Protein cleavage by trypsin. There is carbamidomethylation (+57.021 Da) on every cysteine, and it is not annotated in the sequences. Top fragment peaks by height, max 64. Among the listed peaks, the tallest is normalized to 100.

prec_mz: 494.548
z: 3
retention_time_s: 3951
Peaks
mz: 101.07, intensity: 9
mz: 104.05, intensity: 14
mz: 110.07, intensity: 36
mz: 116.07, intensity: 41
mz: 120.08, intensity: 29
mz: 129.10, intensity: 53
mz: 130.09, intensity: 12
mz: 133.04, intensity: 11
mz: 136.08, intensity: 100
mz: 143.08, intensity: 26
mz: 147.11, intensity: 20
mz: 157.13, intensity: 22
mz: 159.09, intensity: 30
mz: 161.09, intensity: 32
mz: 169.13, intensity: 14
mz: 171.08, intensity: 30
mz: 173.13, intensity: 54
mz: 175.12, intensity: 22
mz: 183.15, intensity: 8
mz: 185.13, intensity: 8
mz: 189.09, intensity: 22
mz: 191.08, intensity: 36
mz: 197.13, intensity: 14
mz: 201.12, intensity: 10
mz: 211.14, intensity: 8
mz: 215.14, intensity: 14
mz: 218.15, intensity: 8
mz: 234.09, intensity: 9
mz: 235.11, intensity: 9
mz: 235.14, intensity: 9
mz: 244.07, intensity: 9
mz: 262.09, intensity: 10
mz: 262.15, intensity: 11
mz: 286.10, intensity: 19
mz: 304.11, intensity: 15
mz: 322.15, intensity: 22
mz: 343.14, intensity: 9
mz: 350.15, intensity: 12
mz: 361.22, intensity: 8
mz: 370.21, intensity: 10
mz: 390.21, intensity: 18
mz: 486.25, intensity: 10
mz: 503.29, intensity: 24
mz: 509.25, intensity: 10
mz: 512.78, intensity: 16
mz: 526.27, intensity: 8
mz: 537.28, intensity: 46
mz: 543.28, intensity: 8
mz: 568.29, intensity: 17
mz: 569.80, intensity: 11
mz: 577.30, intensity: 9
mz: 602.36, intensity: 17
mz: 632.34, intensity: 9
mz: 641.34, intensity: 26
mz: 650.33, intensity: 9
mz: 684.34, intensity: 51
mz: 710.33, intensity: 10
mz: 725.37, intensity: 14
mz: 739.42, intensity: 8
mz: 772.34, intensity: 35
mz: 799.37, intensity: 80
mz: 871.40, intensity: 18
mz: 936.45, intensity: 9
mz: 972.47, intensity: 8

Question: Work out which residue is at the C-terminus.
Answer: That is lysine (K).

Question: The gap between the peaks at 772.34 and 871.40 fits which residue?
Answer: The separation is 99.06, consistent with valine (V) at residue mass 99.07.

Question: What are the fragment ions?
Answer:
ion	m/z
y1 +K	147.11
y4 +QNH	526.27
y6 +MD	772.34
y7 +V	871.40
y8 +T	972.47
b2 +YW	350.15
y1-H2O	129.10
y1-NH3	130.09
y4-NH3	509.25
a2	322.15
imm Q	101.07
imm M	104.05
imm H	110.07
imm C(cam)	133.04
imm Y	136.08
imm W	159.09

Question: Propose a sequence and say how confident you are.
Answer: YWCTVMDQNHK
Probability: 0.99